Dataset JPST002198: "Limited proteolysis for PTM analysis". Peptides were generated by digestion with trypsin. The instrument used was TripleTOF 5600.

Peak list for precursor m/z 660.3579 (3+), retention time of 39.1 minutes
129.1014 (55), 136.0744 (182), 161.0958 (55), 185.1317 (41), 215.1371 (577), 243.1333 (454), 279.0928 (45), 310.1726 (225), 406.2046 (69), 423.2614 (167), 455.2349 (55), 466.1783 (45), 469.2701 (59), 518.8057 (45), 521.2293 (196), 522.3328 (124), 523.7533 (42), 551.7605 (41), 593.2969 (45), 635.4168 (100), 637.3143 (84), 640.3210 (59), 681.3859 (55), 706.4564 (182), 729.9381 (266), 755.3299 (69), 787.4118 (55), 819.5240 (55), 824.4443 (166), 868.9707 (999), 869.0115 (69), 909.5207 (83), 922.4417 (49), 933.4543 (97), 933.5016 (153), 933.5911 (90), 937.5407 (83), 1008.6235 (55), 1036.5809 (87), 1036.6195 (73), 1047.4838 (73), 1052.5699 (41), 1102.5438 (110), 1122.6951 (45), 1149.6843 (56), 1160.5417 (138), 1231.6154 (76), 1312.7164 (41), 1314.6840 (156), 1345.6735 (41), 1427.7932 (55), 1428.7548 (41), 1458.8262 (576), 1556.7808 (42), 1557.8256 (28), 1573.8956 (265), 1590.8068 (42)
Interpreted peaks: 310.17: y2 | 423.26: y3 | 522.33: y4 | 635.42: y5 | 706.46: y6 | 819.52: y7 | 933.59: y8 | 681.39: y12^2 | 1458.83: y13 | 729.94: y13^2 | 1573.90: y14 | 868.97: y15^2 | 933.50: y16^2 | 243.13: b2 | 406.20: b3 | 521.23: b4 | 523.75: b9^2 | 1160.54: b10 | 637.31: b11^2 | 1556.78: b14 | 129.10: y1-H2O | 215.14: a2 | 185.13: internal IA | 640.32: internal PNRSAN | 136.07: imm Y
Call: LEYDPNRSANIALVLYK
Probability: 0.99
Chemical formula: C90H143N23O27 | Calculated monoisotopic mass: 1978.0524 Da | Precursor mass error: -0.3 ppm | Explained intensity: 71% | Bond coverage: 12 of 16 | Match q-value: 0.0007 | Taxon: Escherichia coli